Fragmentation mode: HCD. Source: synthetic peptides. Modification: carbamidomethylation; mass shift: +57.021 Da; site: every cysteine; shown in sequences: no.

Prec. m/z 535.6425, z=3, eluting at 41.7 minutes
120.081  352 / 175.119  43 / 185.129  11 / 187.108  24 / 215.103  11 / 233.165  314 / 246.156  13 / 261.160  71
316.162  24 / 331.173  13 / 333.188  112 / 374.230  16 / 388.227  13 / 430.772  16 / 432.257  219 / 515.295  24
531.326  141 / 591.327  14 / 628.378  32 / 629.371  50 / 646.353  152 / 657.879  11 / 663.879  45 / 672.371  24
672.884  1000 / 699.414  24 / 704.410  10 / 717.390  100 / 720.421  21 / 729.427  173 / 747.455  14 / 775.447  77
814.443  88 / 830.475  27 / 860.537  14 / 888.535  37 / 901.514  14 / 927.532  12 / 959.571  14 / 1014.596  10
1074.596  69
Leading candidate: FLSSRLALADVVSAR
Assignment confidence: 99%
Not ruled out: none found
Theoretical neutral mass: 1603.9046 Da
Precursor error: +0.7 ppm
Intensity explained: 93%
Precursor neutral mass: 1603.906 Da
Residues the ladder does not order: S4-R5
Matched peaks: 672.884 [y13++], 120.081 [imm. F], 233.165 [a2], 432.257 [y4], 729.427 [y14++], 646.353 [y6], 531.326 [y5], 333.188 [y3], 717.390 [y7], 775.447 [b7], 261.160 [b2], 1074.596 [b10], 629.371 [y12++], 663.879 [y13-H2O++], 175.119 [y1], 888.535 [b8], 830.475 [y8], 187.108 [int VS], 316.162 [y3-NH3], 720.421 [y14-H2O++], 591.327 [b5], 901.514 [y9], 860.537 [a8], 959.571 [b9], 747.455 [a7], 246.156 [y2], 331.173 [int SSR], 388.227 [b7++], 215.103 [int DV], 185.129 [int LA], 1014.596 [y10], 704.410 [b6]